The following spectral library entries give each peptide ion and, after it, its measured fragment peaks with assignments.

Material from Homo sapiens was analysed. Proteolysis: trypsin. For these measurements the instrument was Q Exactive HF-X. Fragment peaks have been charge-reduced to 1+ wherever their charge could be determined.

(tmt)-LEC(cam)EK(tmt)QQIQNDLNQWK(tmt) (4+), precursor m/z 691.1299
  [101.07, 112] [Q immonium]
  [102.05, 66] [E immonium]
  [110.07, 240]
  [120.08, 231]
  [133.04, 62] [C(cam) immonium]
  [136.08, 113]
  [159.09, 145] [W immonium]
  [226.08, 71]
  [230.08, 46] [internal ND]
  [230.17, 492] [tag ion]
  [243.11, 68] [internal QN]
  [272.17, 59]
  [315.26, 48] [a1]
  [341.11, 56]
  [343.25, 134] [b1]
  [358.14, 54] [internal QND]
  [376.28, 799] [y1]
  [385.21, 55]
  [456.34, 110]
  [472.30, 92] [b2]
  [545.33, 74] [y2-NH3]
  [562.36, 506] [y2]
  [619.40, 143]
  [672.40, 101] [y3-H2O]
  [673.39, 188] [y3-NH3]
  [673.88, 197]
  [759.37, 46]
  [1013.56, 68]
  [1038.61, 282]
  [1090.63, 68] [a5]
  [1118.63, 464] [b5]
  [1137.68, 163]
  [1218.69, 120] [a6]
  [1246.69, 393] [b6]
  [1263.71, 62]
  [1268.72, 133]
  [1337.74, 59]
  [1357.72, 58] [b7-NH3]
  [1361.74, 85]
  [1374.75, 999] [b7]
  [1380.87, 372]
  [1400.76, 51]
  [1428.75, 69]
  [1459.84, 178] [a8]
  [1476.77, 84]
  [1487.83, 376] [b8]
  [1498.72, 205]
  [1511.79, 67]
  [1529.80, 90]
  [1547.81, 128]
  [1564.87, 71]
  [1572.85, 63]
  [1587.90, 46] [a9]
  [1600.85, 58]
  [1615.89, 208] [b9]
  [1729.93, 98] [b10]
  [1827.93, 127] [b11-NH3]
  [1844.96, 663] [b11]
  [2072.09, 49] [b13]
  [2098.17, 347]
  [2183.26, 76]
  [2211.26, 129]
  [2339.32, 140]
  [2410.36, 202]
Reliability: secure

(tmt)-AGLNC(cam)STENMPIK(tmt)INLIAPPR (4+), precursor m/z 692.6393
  [102.05, 59] [E immonium]
  [104.05, 60] [M immonium]
  [120.08, 54]
  [133.04, 122] [C(cam) immonium]
  [136.08, 113]
  [155.08, 76]
  [175.12, 106] [y1]
  [183.15, 48]
  [230.17, 347] [tag ion]
  [262.15, 48]
  [352.20, 186] [y3-NH3]
  [358.23, 147] [b2]
  [369.22, 171] [y3]
  [376.28, 101]
  [440.26, 182] [y4]
  [443.32, 47] [a3]
  [471.31, 242] [b3]
  [505.32, 52]
  [553.35, 159] [y5]
  [568.40, 155] [internal PIK(tmt)]
  [579.38, 66]
  [585.36, 406] [b4]
  [602.38, 107]
  [606.37, 53]
  [654.38, 155]
  [666.43, 69] [y6]
  [678.45, 67]
  [717.39, 65] [a5]
  [723.40, 60]
  [745.39, 190] [b5]
  [769.43, 49]
  [780.47, 90] [y7]
  [795.53, 63] [internal PIK(tmt)IN]
  [814.41, 53] [b6-H2O]
  [832.42, 87] [b6]
  [893.56, 50] [y8]
  [897.44, 59]
  [908.61, 66] [internal PIK(tmt)INL]
  [915.46, 108] [b7-H2O]
  [942.52, 55]
  [969.69, 81]
  [1022.57, 55]
  [1062.51, 56] [b8]
  [1123.76, 54]
  [1176.55, 110] [b9]
  [1194.84, 58]
  [1222.83, 125]
  [1250.81, 111] [y9]
  [1302.82, 135]
  [1307.59, 50] [b10]
  [1340.71, 67]
  [1363.90, 46] [y10]
  [1443.93, 60] [y11-NH3]
  [1460.95, 999] [y11]
  [1544.87, 132]
  [1579.96, 53]
  [1591.99, 92] [y12]
  [1697.01, 50]
  [1706.04, 159] [y13]
  [1799.01, 64]
  [1835.08, 72] [y14]
  [1936.13, 47] [y15]
  [2609.57, 227]
  [2766.69, 569]
Reliability: secure

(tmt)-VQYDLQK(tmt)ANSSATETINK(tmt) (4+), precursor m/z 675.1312
  [101.07, 19] [Q immonium]
  [102.06, 31] [E immonium]
  [110.07, 31]
  [112.05, 18]
  [112.11, 20]
  [114.13, 43]
  [115.13, 171]
  [120.08, 66]
  [136.06, 37]
  [136.08, 49] [Y immonium]
  [152.06, 26]
  [169.13, 24]
  [175.12, 34]
  [187.14, 46]
  [188.16, 18]
  [203.10, 17]
  [213.11, 87]
  [213.12, 24]
  [230.17, 208] [tag ion]
  [230.18, 20]
  [248.18, 30]
  [301.24, 20] [a1]
  [329.24, 39] [b1]
  [376.28, 167] [y1]
  [457.30, 55] [b2]
  [473.29, 38] [y2-NH3]
  [490.32, 344] [y2]
  [574.85, 20]
  [603.40, 75] [y3]
  [620.36, 27] [b3]
  [653.11, 27]
  [653.25, 27]
  [653.40, 59]
  [667.26, 22]
  [701.37, 20]
  [704.45, 53] [y4]
  [735.39, 100] [b4]
  [757.29, 22]
  [833.48, 18]
  [845.43, 44]
  [942.55, 27]
  [1148.59, 34]
  [1235.70, 26]
  [1333.79, 196] [b7]
  [1404.83, 98] [b8]
  [1518.87, 73] [b9]
  [1605.91, 47] [b10]
  [1663.94, 25]
  [1674.92, 34] [b11-H2O]
  [1692.93, 89] [b11]
  [1708.01, 27]
  [1735.97, 27] [a12]
  [1763.97, 75] [b12]
  [1847.01, 43] [b13-H2O]
  [1865.10, 157]
  [1869.08, 49]
  [1881.10, 210]
  [1953.69, 18]
  [1959.13, 56]
  [1981.17, 106]
  [1994.06, 49] [b14]
  [2023.21, 999]
  [2077.10, 77] [b15-H2O]
  [2282.36, 25]
Reliability: secure

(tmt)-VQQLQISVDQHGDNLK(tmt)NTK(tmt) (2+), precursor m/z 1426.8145
  [155.13, 48]
  [158.14, 40]
  [173.15, 60]
  [176.16, 67]
  [186.15, 36]
  [188.16, 39]
  [230.17, 798] [tag ion]
  [301.24, 223] [a1]
  [329.24, 381] [b1]
  [353.18, 30]
  [370.21, 36] [internal QQL]
  [376.28, 146] [y1]
  [429.30, 47] [a2]
  [457.30, 378] [b2]
  [474.32, 72]
  [477.32, 128] [y2]
  [557.36, 140] [a3]
  [585.36, 531] [b3]
  [591.37, 176] [y3]
  [670.44, 118] [a4]
  [698.44, 407] [b4]
  [715.47, 65]
  [798.50, 105] [a5]
  [826.50, 708] [b5]
  [911.59, 58] [a6]
  [939.58, 327] [b6]
  [948.62, 167] [y4]
  [1008.60, 56] [b7-H2O]
  [1026.61, 167] [b7]
  [1061.71, 69] [y5]
  [1107.67, 77] [b8-H2O]
  [1125.69, 43] [b8]
  [1158.73, 37] [y6-NH3]
  [1175.75, 346] [y6]
  [1223.69, 33] [b9-NH3]
  [1240.71, 324] [b9]
  [1290.78, 46] [y7]
  [1347.80, 235] [y8]
  [1368.77, 73] [b10]
  [1484.86, 135] [y9]
  [1505.82, 55] [b11]
  [1595.89, 174] [y10-NH3]
  [1612.92, 158] [y10]
  [1677.87, 94] [b13]
  [1727.94, 109] [y11]
  [1791.92, 36] [b14]
  [1827.01, 49] [y12]
  [1914.04, 162] [y13]
  [2027.13, 73] [y14]
  [2138.16, 54] [y15-NH3]
  [2155.18, 38] [y15]
  [2262.26, 56] [b16]
  [2268.27, 49] [y16]
  [2376.30, 70] [b17]
  [2507.36, 56] [y18-NH3]
  [2524.39, 36] [y18]
  [2677.46, 57]
  [2680.48, 39]
  [2695.48, 49]
  [2698.50, 103]
  [2807.59, 32]
  [2817.58, 57]
  [2834.59, 334]
  [2852.62, 999] [prec]
Reliability: secure

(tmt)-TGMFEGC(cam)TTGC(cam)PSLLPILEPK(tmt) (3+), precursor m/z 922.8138
  [110.07, 71]
  [120.08, 188] [F immonium]
  [133.04, 92] [C(cam) immonium]
  [157.10, 49] [internal PS-CO]
  [167.08, 143] [internal PS-H2O]
  [176.10, 37]
  [183.15, 202] [internal LP-CO]
  [185.09, 140] [internal PS]
  [211.14, 171] [internal LP]
  [213.07, 29]
  [218.06, 40] [internal GC(cam)]
  [230.17, 298] [tag ion]
  [241.06, 73]
  [248.18, 122]
  [270.18, 28]
  [276.13, 34]
  [280.17, 115] [internal PSL-H2O]
  [298.18, 122] [internal PSL]
  [314.15, 54]
  [324.23, 73] [internal LLP]
  [327.11, 45]
  [332.16, 35]
  [370.11, 200]
  [376.28, 170] [y1]
  [383.27, 27]
  [390.20, 26]
  [413.15, 26]
  [441.14, 186]
  [473.33, 999] [y2]
  [507.32, 58]
  [519.28, 77] [b3]
  [554.23, 29]
  [584.36, 101] [y3-H2O]
  [602.37, 157] [y3]
  [626.79, 26]
  [666.35, 101] [b4]
  [687.33, 46]
  [693.41, 56]
  [715.45, 170] [y4]
  [795.39, 207] [b5]
  [800.42, 68]
  [828.54, 27] [y5]
  [852.41, 156] [b6]
  [905.53, 57]
  [925.59, 531] [y6]
  [984.45, 49] [a7]
  [1004.47, 43]
  [1012.44, 146] [b7]
  [1022.48, 45]
  [1038.68, 38] [y7]
  [1075.54, 24]
  [1085.49, 25] [a8]
  [1095.48, 31] [b8-H2O]
  [1113.49, 105] [b8]
  [1178.51, 50]
  [1196.53, 196] [b9-H2O]
  [1214.54, 74] [b9]
  [1253.55, 68] [b10-H2O]
  [1271.56, 112] [b10]
  [1340.58, 35]
  [1403.60, 106] [a11]
  [1431.59, 185] [b11]
  [2352.17, 43]
  [2766.61, 121]
Reliability: secure